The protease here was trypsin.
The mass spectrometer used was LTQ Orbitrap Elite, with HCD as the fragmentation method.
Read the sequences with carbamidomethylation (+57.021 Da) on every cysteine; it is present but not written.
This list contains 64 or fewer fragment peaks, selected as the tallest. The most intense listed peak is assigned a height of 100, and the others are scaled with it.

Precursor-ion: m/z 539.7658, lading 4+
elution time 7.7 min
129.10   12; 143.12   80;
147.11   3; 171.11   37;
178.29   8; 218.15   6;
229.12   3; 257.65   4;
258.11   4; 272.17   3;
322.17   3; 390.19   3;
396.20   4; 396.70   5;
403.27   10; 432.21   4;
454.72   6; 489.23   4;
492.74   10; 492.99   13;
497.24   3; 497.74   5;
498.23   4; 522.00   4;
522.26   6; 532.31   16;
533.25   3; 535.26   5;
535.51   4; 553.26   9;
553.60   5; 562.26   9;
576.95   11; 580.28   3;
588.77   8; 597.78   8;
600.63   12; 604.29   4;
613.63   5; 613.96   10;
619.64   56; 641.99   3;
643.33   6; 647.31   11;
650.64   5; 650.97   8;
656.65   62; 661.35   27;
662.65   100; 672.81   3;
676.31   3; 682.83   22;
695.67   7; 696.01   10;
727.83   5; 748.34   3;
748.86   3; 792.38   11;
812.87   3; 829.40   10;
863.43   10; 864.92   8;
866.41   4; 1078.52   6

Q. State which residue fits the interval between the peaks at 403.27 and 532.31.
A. The match is glutamate (E): gap 129.04, residue mass 129.04.

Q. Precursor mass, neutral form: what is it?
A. 2155.034 Da = 4 × (m/z − 1.00728).

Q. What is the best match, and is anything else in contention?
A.
* AVEGAAGKQHESQAMEEGKAK	almost certain, 99%

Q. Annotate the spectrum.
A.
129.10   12 [y1-H2O]; 143.12   80 [a2];
147.11   3 [y1]; 171.11   37 [b2];
178.29   8 [?]; 218.15   6 [y2];
229.12   3 [internal VE]; 257.65   4 [y5-H2O^2];
258.11   4 [internal EGA]; 272.17   3 [?];
322.17   3 [y6-H2O^2]; 390.19   3 [?];
396.20   4 [?]; 396.70   5 [y7^2];
403.27   10 [y4]; 432.21   4 [y8^2];
454.72   6 [?]; 489.23   4 [?];
492.74   10 [?]; 492.99   13 [?];
497.24   3 [?]; 497.74   5 [?];
498.23   4 [?]; 522.00   4 [y20^4];
522.26   6 [y20^4 iso1]; 532.31   16 [y5];
533.25   3 [?]; 535.26   5 [prec-H2O^4];
535.51   4 [prec-NH3^4]; 553.26   9 [?];
553.60   5 [?]; 562.26   9 [?];
576.95   11 [y16^3]; 580.28   3 [?];
588.77   8 [?]; 597.78   8 [?];
600.63   12 [y17^3]; 604.29   4 [y11^2];
613.63   5 [?]; 613.96   10 [?];
619.64   56 [y18^3]; 641.99   3 [?];
643.33   6 [y6-H2O]; 647.31   11 [b13^2];
650.64   5 [?]; 650.97   8 [?];
656.65   62 [?]; 661.35   27 [y6];
662.65   100 [y19^3]; 672.81   3 [y12^2];
676.31   3 [?]; 682.83   22 [b14^2];
695.67   7 [y20^3]; 696.01   10 [y20^3 iso1];
727.83   5 [?]; 748.34   3 [?];
748.86   3 [?]; 792.38   11 [y7];
812.87   3 [b16^2]; 829.40   10 [y15^2];
863.43   10 [y8]; 864.92   8 [y16^2];
866.41   4 [?]; 1078.52   6 [b11]